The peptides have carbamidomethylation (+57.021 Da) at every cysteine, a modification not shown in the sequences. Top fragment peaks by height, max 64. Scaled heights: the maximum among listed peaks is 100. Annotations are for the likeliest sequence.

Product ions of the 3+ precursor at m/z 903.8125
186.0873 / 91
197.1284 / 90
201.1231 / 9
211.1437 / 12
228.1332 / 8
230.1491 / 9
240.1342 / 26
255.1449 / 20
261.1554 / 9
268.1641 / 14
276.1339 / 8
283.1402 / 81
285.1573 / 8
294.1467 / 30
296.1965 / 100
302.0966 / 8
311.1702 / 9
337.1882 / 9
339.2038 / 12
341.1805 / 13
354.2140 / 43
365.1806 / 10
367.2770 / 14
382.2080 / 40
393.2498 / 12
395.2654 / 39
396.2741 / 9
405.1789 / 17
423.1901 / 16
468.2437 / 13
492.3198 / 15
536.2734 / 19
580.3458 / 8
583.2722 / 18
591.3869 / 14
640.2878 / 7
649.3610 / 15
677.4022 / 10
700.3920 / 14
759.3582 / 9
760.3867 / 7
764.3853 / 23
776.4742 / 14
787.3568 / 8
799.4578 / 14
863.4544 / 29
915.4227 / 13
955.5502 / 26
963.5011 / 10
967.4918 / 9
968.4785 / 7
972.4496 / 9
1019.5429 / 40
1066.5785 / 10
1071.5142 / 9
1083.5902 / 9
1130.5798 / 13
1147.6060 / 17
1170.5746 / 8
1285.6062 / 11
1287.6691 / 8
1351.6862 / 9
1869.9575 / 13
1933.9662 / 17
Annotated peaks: y2 +M[Oxidation]K 294.1467; y3 +E 423.1901; y4 +L 536.2734; y5 +L 649.3610; y6 +D 764.3853; y7 +V 863.4544; y9 +GV 1019.5429; y10 +Q 1147.6060; y12 +GF 1351.6862; y18 1933.9662; y18++ 967.4918; b2 +AN 186.0873; b3 +P 283.1402; b4 +V 382.2080; b7 +PVV 677.4022; b8 +V 776.4742; y2-CH4SO 230.1491; y3-H2O 405.1789; y6-CH4SO 700.3920; y7-CH4SO 799.4578; y9-CH4SO 955.5502; y10-NH3 1130.5798; y18-CH4SO 1869.9575; b4-NH3 365.1806; a3 255.1449; a4 354.2140; int. PV 197.1284; int. PI 211.1437; int. PIG 268.1641; int. FQ 276.1339; int. QGV 285.1573; int. VPV 296.1965; int. EDG 302.0966; int. NPV 311.1702; int. PIGA 339.2038; int. PVPV 393.2498; int. VPVV 395.2654; int. PIGAE 468.2437; int. PVPVV 492.3198; int. PIGAED 583.2722; int. PVPVVV 591.3869
Match: ANPVPVVVPIGAEDGFQGVVDLLEM[Oxidation]K
Certainty: 99%
Modifications: oxidation on M25; Precursor mass error: +2.3 ppm; Share of listed intensity explained: 81%; Bond coverage: 14 of 25; Source protein: Elongation factor G 1 (fusA1, Q1LI29); Location: 164-189; Measured neutral mass: 2708.416 Da; Residues the ladder does not order: A1-N2, P5-V7, P9-D14, G15-F16, G18-V19, M25-K26

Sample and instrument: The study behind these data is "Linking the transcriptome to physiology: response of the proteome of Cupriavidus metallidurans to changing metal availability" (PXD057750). The sample under study is from Cupriavidus metallidurans CH34. The sample: medium: Tris-buffered mineral salt medium with sodium gluconate. enzyme=trypsin. Fragmentation: HCD; instrument: Orbitrap Exploris 480.